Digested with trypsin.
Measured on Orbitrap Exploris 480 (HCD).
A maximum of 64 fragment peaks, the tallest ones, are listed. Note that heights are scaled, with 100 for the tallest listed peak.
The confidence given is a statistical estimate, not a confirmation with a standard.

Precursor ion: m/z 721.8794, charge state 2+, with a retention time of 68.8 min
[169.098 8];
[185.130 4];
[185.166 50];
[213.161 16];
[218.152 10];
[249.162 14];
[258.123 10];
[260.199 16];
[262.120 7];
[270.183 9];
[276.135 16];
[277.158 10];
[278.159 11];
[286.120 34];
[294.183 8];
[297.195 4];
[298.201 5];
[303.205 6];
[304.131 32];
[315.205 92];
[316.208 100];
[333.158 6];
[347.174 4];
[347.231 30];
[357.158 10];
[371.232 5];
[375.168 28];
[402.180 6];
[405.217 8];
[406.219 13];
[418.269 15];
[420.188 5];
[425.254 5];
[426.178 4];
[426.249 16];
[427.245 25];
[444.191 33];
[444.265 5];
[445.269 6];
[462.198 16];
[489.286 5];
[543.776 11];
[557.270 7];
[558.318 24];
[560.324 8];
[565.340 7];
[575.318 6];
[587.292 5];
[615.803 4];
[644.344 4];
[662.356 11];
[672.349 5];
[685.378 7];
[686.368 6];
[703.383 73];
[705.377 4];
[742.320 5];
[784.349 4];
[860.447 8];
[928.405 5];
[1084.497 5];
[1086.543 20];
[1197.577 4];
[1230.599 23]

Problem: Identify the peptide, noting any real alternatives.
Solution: {"VIGSPEHYAWGVK": 0.99}

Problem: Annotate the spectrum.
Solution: 185.17 (a2), 213.16 (b2), 270.18 (b3), 303.21 (y3), 489.29 (y4), 543.78 (y9^2), 560.32 (y5), 587.29 (y10^2), 615.80 (y11^2), 672.35 (y12^2), 860.45 (y7), 1086.54 (y9), 1197.58 (b11), 1230.60 (y11)

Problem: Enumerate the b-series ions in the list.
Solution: b2, b3 and b11.